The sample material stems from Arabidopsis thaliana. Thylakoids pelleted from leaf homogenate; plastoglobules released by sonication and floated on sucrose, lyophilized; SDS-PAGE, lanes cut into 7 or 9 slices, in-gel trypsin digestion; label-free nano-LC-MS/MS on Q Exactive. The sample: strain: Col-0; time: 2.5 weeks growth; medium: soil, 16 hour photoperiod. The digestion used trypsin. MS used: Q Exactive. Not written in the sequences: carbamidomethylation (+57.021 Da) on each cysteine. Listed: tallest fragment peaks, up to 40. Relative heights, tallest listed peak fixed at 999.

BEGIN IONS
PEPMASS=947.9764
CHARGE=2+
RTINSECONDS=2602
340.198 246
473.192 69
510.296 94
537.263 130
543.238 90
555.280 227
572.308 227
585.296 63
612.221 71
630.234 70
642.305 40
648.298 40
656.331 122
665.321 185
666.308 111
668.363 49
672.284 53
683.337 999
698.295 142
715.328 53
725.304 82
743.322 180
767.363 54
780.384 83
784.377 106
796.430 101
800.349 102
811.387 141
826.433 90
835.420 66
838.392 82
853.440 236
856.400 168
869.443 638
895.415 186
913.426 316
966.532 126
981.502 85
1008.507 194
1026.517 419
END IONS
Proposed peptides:
1. AEAGGDELLGLPLESQQPA (strong, 90%)
Elemental formula: C81H131N21O31
Theoretical neutral mass: 1893.9320 Da
Precursor mass error: +3.3 ppm
Matched intensity: 56%
Observed mass: 1893.938 Da
Peak annotations: internal PLESQ at 555.280 | b7-H2O at 612.221 | b7 at 630.234 | internal PLESQQ at 683.337 | a8 at 715.328 | b8-H2O at 725.304 | b8 at 743.322 | b9-H2O at 838.392 | b9 at 856.400 | y8 at 869.443 | b10-H2O at 895.415 | b10 at 913.426 | b11-H2O at 1008.507 | b11 at 1026.517